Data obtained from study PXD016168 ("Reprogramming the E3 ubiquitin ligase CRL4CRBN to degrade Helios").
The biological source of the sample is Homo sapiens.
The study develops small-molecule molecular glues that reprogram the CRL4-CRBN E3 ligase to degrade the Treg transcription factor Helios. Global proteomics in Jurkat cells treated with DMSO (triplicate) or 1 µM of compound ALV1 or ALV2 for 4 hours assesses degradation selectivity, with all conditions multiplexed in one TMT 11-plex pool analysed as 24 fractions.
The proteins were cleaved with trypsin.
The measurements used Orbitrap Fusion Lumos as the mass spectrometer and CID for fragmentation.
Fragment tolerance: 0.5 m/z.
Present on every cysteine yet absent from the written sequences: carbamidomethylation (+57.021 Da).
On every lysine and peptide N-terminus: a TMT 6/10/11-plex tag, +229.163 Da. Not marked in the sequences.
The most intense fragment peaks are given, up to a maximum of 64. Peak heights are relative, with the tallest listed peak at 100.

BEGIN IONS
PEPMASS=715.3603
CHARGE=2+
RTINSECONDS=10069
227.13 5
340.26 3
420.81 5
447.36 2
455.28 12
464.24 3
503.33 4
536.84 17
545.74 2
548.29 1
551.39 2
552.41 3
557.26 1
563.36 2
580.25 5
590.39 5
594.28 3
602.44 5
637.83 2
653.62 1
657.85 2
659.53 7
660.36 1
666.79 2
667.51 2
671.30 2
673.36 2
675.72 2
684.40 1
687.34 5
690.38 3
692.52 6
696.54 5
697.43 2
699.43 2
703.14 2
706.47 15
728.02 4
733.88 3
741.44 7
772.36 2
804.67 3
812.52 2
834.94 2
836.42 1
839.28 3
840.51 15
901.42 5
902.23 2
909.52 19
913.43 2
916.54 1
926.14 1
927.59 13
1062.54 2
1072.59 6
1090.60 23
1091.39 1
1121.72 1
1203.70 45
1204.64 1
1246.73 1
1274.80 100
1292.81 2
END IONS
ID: GFCFVSYLAH, 0.99
Molecular formula: C65[13C]4H97N14[15N]O16S
Calculated monoisotopic mass: 1428.7063 Da
Intensity explained: 65%
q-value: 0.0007
Protein match: Aminopeptidase B (RNPEP, Q9H4A4)
Protein positions: 417-426
Residues the ladder does not order: G1-C3
Annotated peaks: 227.13: y2 | 340.26: y3 | 503.33: y4 | 590.39: y5 | 594.28: b3 | 741.44: b4 | 840.51: b5 | 927.59: b6 | 1090.60: b7 | 1203.70: b8 | 1274.80: b9 | 909.52: b6-H2O | 1072.59: b7-H2O | 706.47: prec-H2O++ | 1204.64: b8 isotope